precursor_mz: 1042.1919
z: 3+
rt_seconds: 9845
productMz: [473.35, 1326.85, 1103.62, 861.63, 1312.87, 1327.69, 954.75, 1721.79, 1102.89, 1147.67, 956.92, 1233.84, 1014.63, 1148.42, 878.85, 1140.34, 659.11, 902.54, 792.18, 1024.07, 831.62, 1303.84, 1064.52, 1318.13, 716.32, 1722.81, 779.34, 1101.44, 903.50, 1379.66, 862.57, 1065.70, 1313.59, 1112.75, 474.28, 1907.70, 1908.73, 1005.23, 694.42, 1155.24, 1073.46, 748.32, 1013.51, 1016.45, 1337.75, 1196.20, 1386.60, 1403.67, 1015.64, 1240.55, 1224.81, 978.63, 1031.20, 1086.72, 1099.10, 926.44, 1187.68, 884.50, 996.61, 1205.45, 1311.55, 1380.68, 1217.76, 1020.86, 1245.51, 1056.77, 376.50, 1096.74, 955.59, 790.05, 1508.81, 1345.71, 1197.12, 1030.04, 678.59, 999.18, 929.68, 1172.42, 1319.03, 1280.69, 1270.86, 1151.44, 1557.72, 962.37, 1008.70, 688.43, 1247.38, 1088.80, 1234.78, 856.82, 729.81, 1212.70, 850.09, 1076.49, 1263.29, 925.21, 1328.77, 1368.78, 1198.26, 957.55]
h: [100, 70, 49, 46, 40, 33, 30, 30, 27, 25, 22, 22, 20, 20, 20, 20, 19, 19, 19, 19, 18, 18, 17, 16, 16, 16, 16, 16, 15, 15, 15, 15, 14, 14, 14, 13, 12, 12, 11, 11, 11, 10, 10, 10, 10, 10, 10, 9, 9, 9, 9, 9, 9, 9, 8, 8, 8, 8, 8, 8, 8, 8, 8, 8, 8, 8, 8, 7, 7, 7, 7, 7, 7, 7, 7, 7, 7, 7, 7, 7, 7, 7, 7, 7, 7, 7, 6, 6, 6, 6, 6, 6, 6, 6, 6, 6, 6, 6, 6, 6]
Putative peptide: (+229.16)-YGDELAWSEVENVWTTLADGWPK(+229.16) - confident
PTMs: a TMT 6/10/11-plex tag on the N-terminus and a TMT 6/10/11-plex tag on K23
Elemental formula: C139[13C]8H212N30[15N]2O43
Error: -1.8 ppm
Explained intensity: 41%
Measured neutral mass: 3123.554 Da
Residues the ladder does not order: Y1-E4, L5-W7, E9-V10, N12-V13, T16-L17, P22-K23
Assignments: 473.35 = y2 +PK(+229.16); 716.32 = y4 +GW; 831.62 = y5 +D; 902.54 = y6 +A; 1217.76 = y9 +TTL; 1403.67 = y10 +W; 1031.20 = y16²⁺; 694.42 = b4; 1064.52 = b7 +LAW; 1151.44 = b8 +S; 1379.66 = b10 +EV; 1508.81 = b11 +E; 1721.79 = b13 +NV; 861.63 = b13²⁺; 954.75 = b14²⁺ +W; 1005.23 = b15²⁺ +T; 1147.67 = b18²⁺ +TLA; 1233.84 = b20²⁺ +DG; 1326.85 = b21²⁺ +W; 884.50 = y6-H2O; 978.63 = y15-H2O²⁺; 1196.20 = b19-H2O²⁺; 1224.81 = b20-H2O²⁺; 779.34 = a5; 474.28 = y2+i; 1065.70 = b7+i; 1380.68 = b10+i; 1722.81 = b13+i

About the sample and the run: Species sampled: Homo sapiens. Protease for the digest: trypsin. Instrument and fragmentation method: Orbitrap Fusion Lumos, CID. The fragment scans are low resolution (about ±0.5 m/z).